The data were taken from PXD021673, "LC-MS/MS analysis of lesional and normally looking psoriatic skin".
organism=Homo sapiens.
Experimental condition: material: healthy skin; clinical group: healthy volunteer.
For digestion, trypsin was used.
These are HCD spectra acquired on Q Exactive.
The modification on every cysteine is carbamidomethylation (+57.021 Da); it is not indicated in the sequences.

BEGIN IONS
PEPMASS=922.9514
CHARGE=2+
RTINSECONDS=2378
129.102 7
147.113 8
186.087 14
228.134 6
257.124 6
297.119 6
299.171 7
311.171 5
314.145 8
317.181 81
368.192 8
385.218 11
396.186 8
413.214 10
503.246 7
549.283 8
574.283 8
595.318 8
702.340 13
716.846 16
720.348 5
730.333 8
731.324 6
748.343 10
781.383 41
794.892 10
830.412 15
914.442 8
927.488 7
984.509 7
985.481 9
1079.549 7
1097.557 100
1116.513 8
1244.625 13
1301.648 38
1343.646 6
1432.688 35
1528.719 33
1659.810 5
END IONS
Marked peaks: 147.113 y1 +K, 317.181 y3 +P[+15.9949]G, 503.246 y5 +GE, 574.283 y6 +A, 702.340 y8 +GA, 927.488 y10 +PK, 984.509 y11 +G, 1097.557 y12 +P[+15.9949], 549.283 y12 2+, 1244.625 y13 +F, 1301.648 y14 +G, 1432.688 y15 +M, 716.846 y15 2+, 794.892 y17 2+ +GV, 1659.810 y18 +A, 830.412 y18 2+, 186.087 b2 +GQ, 257.124 b3 +A, 314.145 b4 +G, 413.214 b5 +V, 748.343 b8 +MGF, 1528.719 b17, 129.102 y1-H2O, 299.171 y3-H2O, 1079.549 y12-H2O, 297.119 b4-NH3, 396.186 b5-NH3, 730.333 b8-H2O, 731.324 b8-NH3, 385.218 a5, 720.348 a8, 914.442 p-NH3 2+, 228.134 internal AGV
Suggested sequence: GQAGVMGFP[+15.9949]GPKGAAGEP[+15.9949]GK, probability 0.75